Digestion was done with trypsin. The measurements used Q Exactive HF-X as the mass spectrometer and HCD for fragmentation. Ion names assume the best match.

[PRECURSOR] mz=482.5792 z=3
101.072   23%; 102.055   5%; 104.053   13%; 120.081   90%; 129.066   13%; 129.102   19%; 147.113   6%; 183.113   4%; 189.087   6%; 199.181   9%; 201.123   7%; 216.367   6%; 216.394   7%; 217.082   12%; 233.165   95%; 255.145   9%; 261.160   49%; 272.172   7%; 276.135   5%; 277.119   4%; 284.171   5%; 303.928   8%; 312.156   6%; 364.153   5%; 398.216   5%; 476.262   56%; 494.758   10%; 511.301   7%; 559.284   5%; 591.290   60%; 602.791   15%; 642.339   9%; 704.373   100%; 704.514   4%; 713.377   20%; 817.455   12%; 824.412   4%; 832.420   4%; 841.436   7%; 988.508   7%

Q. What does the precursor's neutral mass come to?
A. The neutral mass is 1444.716 Da, from (m/z − 1.00728) × 3.

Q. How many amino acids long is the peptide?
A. The peptide has 13 residues.

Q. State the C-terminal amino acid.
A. Lysine, written K.

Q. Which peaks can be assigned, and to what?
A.
101.072,a2
102.055,imm. E
104.053,imm. M
120.081,imm. F
129.066,b2
129.102,y1-H2O
147.113,y1
284.171,y2
364.153,internal SEF
398.216,y3
494.758,y8++
511.301,y4
559.284,y9++
602.791,y10++
642.339,y5
713.377,y6
824.412,y7-NH3
841.436,y7
988.508,y8

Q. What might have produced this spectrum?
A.
* GALSEFQAMLNHK [near certain]

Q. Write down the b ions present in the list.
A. b2.